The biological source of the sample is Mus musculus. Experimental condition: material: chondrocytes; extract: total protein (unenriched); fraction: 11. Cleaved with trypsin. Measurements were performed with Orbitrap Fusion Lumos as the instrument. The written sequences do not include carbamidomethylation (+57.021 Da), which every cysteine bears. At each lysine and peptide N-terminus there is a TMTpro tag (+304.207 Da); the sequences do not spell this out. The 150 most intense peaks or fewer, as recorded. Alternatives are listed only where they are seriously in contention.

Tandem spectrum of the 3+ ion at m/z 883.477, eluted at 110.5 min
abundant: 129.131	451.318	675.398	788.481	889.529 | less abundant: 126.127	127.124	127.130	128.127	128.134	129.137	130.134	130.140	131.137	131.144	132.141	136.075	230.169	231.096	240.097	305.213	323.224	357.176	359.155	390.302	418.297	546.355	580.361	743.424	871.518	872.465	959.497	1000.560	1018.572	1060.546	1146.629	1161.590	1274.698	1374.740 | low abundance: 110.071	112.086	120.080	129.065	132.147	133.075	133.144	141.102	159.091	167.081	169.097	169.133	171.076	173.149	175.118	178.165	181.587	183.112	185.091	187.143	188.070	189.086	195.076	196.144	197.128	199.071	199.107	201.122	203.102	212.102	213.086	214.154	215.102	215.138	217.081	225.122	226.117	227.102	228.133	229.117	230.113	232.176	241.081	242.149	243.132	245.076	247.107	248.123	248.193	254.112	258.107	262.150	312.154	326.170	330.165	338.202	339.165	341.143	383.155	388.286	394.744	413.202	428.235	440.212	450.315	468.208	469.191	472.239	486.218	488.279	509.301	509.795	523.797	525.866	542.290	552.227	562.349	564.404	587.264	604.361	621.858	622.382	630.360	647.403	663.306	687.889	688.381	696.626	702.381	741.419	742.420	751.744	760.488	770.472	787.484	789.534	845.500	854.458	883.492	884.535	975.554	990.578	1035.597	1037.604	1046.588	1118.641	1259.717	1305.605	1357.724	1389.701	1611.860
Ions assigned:
  126.13 tag reporter
  127.12 tag reporter
  127.13 tag reporter
  128.13 tag reporter
  128.13 tag reporter
  129.13 tag reporter
  129.14 tag reporter
  130.13 tag reporter
  130.14 tag reporter
  131.14 tag reporter
  131.14 tag reporter
  132.14 tag reporter
  132.15 tag reporter
  133.14 tag reporter
  136.08 Y immonium
  171.08 internal TS-H2O
  185.09 internal TT-H2O
  187.14 internal IT-CO
  189.09 internal TS
  197.13 internal IT-H2O
  199.07 internal SE-H2O
  201.12 internal LD-CO
  203.10 internal TT
  213.09 internal TE-H2O
  214.15 internal QL-CO
  215.14 internal IT
  217.08 internal SE
  225.12 internal EI-H2O
  229.12 internal LD
  230.11 internal QE-CO
  231.10 internal TE
  240.10 internal QE-H2O
  242.15 internal QL
  243.13 internal EI
  258.11 internal QE
  305.21 intact tag
  312.15 internal DIT-H2O
  330.17 internal DIT
  341.14 internal TEQ-H2O
  357.18 internal QLD
  359.16 internal TEQ
  390.30 a1
  418.30 b1
  451.32 y1
  472.24 internal QEIT
  486.22 internal EQLD
  546.36 b2
  562.35 y2-H2O
  580.36 y2
  647.40 a3
  675.40 b3
  743.42 y3
  760.49 a4
  770.47 b4-H2O
  788.48 b4
  854.46 y4-H2O
  871.52 b5-H2O
  872.47 y4
  889.53 b5
  959.50 y5
  990.58 a6
  1000.56 b6-H2O
  1018.57 b6
  1060.55 y6
  1118.64 a7
  1146.63 b7
  1161.59 y7
  1259.72 b8
  1357.72 b9-NH3
  1374.74 b9
  1389.70 y9
Proposed sequence: IQEITEQLDITTSEYEK
Est. probability: 99%
Mods: only the fixed ones | Chemical formula: C104[13C]14H192N22[15N]4O41 | Backbone bonds with an ion: 16 of 16 | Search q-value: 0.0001 | Source protein: 60 kDa heat shock protein, mitochondrial (Hspd1, P63038) | Species: Mus musculus | Observed mass: 2647.409 Da | Residues the ladder does not order: none